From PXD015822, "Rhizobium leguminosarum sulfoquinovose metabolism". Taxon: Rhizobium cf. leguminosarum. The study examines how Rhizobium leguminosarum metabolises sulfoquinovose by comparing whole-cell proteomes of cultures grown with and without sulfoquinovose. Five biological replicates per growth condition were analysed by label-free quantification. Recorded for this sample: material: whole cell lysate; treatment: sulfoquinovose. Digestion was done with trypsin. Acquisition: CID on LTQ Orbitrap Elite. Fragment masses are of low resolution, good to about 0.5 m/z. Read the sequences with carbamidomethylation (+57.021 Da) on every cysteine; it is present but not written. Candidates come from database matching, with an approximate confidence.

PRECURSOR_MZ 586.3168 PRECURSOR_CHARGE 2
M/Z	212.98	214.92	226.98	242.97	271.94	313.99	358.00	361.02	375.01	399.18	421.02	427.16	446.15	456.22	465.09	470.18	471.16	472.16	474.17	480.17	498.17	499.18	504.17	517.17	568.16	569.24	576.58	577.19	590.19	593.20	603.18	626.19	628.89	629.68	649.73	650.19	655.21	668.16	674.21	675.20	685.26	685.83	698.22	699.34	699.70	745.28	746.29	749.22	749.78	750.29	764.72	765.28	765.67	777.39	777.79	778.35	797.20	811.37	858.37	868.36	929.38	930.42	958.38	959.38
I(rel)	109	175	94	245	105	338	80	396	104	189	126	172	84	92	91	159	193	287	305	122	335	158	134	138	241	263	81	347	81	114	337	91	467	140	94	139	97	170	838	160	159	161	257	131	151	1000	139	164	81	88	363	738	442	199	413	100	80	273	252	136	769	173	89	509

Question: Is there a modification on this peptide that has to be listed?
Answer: No, there is none to report.

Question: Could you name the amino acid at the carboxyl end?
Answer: Arginine, i.e. R.

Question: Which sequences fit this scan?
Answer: LEALAAELGER, secure, 99%

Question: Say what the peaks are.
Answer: 242.97 b2+; 313.99 b3+; 361.02 y3+; 399.18 a4+; 427.16 b4+; 474.17 y4+; 480.17 b5-H2O+; 498.17 b5+; 569.24 b6+; 577.19 precursor-H2O++; 603.18 y5+; 674.21 y6+; 675.20 y6+ isotope; 698.22 b7+; 699.34 b7+ isotope; 745.28 y7+; 746.29 y7+ isotope; 811.37 b8+; 858.37 y8+; 868.36 b9+; 929.38 y9+; 930.42 y9+ isotope

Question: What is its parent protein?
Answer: 3-oxoacyl-[acyl-carrier-protein] reductase (GGE16_001288, A0AAE2SV96, Rhizobium leguminosarum), residues 43 to 53 (other genes whose proteins hold it: 1).

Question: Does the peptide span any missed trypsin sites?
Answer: Missed sites: 0.